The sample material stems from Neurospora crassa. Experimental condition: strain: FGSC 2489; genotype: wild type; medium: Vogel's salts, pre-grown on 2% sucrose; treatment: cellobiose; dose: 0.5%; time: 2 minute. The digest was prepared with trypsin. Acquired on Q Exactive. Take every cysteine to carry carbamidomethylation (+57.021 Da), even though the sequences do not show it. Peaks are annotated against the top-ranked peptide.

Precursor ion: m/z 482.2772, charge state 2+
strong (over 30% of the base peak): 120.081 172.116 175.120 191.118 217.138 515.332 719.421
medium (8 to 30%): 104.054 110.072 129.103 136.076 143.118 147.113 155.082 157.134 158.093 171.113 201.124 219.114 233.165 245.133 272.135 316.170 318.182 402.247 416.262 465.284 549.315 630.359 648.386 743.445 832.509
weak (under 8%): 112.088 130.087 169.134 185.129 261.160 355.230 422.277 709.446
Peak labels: 104.054 [immonium M], 112.088 [immonium R-NH3], 120.081 [immonium F], 143.118 [int(AV-CO)], 157.134 [int(LA-CO)], 158.093 [y1-NH3], 171.113 [int(AV)], 175.120 [y1], 185.129 [int(LA)], 217.138 [a2], 233.165 [int(FL-CO)], 245.133 [b2], 261.160 [int(FL)], 272.135 [y2-NH3], 316.170 [b3], 318.182 [int(AVF)], 402.247 [y3], 549.315 [y4], 648.386 [y5], 719.421 [y6], 832.509 [y7]
Candidate sequences:
  MLAVFLNR (99%)
Mods: none | Chemical formula: C44H74N12O10S | Explained intensity: 60% | Bonds covered: 6 of 7 | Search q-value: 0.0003 | Observed mass: 962.540 Da | Residues whose order the peaks leave open: L6-N7